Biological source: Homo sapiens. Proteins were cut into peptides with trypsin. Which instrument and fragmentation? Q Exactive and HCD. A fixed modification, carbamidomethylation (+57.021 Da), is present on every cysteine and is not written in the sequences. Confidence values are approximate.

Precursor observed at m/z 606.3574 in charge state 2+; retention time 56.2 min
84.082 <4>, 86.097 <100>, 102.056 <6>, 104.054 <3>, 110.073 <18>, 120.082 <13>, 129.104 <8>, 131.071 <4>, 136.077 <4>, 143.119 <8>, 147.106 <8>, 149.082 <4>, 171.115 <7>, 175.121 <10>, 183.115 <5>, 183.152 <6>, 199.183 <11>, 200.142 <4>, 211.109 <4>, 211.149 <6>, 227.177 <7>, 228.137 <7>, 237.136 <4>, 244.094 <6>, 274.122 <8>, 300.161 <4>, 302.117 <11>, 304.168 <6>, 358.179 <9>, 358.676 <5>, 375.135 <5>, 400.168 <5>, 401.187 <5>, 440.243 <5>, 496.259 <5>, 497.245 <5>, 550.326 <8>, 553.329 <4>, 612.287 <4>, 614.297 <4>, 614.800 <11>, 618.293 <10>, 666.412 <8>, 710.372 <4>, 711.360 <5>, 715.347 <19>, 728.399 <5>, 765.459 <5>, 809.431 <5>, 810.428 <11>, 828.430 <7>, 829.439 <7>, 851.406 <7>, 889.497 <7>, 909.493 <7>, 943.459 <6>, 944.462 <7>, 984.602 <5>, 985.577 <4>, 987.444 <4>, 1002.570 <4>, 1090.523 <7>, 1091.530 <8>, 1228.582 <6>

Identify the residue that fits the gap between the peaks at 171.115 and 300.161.
The interval measures 129.046 and matches glutamate (E), residue mass 129.043.

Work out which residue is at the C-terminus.
Arginine (R).

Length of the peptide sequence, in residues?
Length: 10 residues.

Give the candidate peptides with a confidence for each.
{"GLEFVLIHQR": "99%"}

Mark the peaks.
86.097 → imm L/I
102.056 → imm E
110.073 → imm H
120.082 → imm F
143.119 → a2
171.115 → b2
175.121 → y1
300.161 → b3
440.243 → y3
553.329 → y4
666.412 → y5
Probable co-eluting peptide: INEMVHFDLPGQEER/3 at m/z 605.30, with b2 228.137, y2 304.168, y5 618.293, y6 715.347, y7 828.430, y8 943.459, y9 1090.523